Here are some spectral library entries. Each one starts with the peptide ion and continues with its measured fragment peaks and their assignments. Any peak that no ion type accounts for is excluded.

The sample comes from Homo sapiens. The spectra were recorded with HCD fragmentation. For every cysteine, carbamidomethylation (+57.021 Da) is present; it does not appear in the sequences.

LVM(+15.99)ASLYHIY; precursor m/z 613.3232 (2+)
  110.07, 30.7 = Imm-H
  136.08, 7.9 = Imm-Y
  185.17, 100.0 = a2
  191.09, 4.8 = internal-M(+15.99)A-CO
  213.16, 52.3 = b2
  219.08, 9.5 = internal-M(+15.99)A
  223.16, 11.9 = internal-HI-CO
  247.11, 7.3 = internal-VM(+15.99)
  251.15, 9.2 = internal-HI
  295.17, 7.8 = y2
  360.20, 11.1 = b3
  414.21, 23.2 = y3-H2O
  432.23, 47.1 = y3
  501.25, 6.6 = internal-SLYH
  595.29, 15.1 = y4
  795.40, 24.3 = y6
  866.44, 26.3 = y7
  1013.48, 31.4 = y8
Assignment confidence: very high, 99%

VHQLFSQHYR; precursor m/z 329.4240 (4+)
  110.07, 31.7 = Imm-H
  120.08, 100.0 = Imm-F
  136.08, 7.4 = Imm-Y
  175.12, 29.7 = y1
  216.10, 8.8 = internal-SQ
  219.12, 8.1 = b2-H2O
  237.14, 59.3 = b2
  238.12, 28.5 = y3++
  266.13, 10.1 = internal-HQ
  293.64, 11.9 = y4-NH3++
  321.16, 5.6 = y2-NH3
  338.18, 52.1 = y2
  345.67, 28.1 = y5++
  348.17, 7.1 = b3-NH3
  365.19, 52.1 = b3
  419.21, 8.3 = y6++
  475.24, 58.6 = y3
  478.28, 6.9 = b4
  586.28, 8.3 = y4-NH3
  603.30, 8.7 = y4
  690.33, 12.4 = y5
Assignment confidence: very high, 99%

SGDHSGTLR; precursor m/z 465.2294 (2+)
  110.07, 38.1 = Imm-H
  158.09, 7.1 = y1-NH3
  175.12, 29.0 = y1
  225.10, 9.4 = internal-HS
  253.09, 7.9 = internal-DH
  326.68, 16.5 = y6-H2O++
  335.69, 57.8 = y6++
  369.15, 21.7 = a4
  384.19, 7.6 = y7-H2O++
  393.20, 17.5 = y7++
  397.15, 22.8 = b4
  412.71, 7.4 = y8-H2O++
  421.71, 18.5 = y8++
  446.27, 35.3 = y4
  456.22, 41.5 = precursor-H2O++
  484.18, 8.0 = b5
  533.31, 100.0 = y5
  670.36, 14.6 = y6
Assignment confidence: high, 90%

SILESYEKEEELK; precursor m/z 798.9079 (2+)
  129.10, 21.4 = y1-H2O
  130.09, 12.5 = y1-NH3
  136.08, 19.1 = Imm-Y
  147.11, 34.8 = y1
  173.13, 100.0 = a2
  201.12, 83.9 = b2
  215.14, 13.9 = internal-LE-CO
  243.13, 20.9 = internal-LE
  251.10, 12.0 = internal-SY
  260.20, 39.9 = y2
  314.21, 27.9 = b3
  577.79, 19.4 = y9++
  629.32, 7.6 = y5-H2O
  642.31, 18.7 = y10++
  647.33, 16.1 = y5
  698.85, 68.8 = y11++
  775.43, 17.7 = y6
  904.46, 29.2 = y7
  1067.53, 26.6 = y8
  1137.53, 7.6 = y9-NH3
  1154.56, 73.0 = y9
  1208.58, 7.7 = b10
  1283.61, 45.5 = y10
  1337.63, 17.6 = b11
  1396.68, 32.0 = y11
Assignment confidence: very high, 99%